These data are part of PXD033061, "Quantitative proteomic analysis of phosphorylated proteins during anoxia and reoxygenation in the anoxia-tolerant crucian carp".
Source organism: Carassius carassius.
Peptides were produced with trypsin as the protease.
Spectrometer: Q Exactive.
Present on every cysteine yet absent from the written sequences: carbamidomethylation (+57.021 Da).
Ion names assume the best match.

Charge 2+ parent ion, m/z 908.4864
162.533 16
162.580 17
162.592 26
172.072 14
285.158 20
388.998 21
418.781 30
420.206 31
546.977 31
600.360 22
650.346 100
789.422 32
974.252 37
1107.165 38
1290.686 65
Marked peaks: y(4) (420.206), y(12) (1290.686), b(2) +GN (172.072), b(3) +L (285.158)
Proposed peptides: {"GNLQLLQSCLGVLKGDT": "90%"}
Modifications: only the fixed ones
Precursor mass error: +1.2 ppm
Intensity explained: 26%
Backbone bonds with an ion: 4 of 16
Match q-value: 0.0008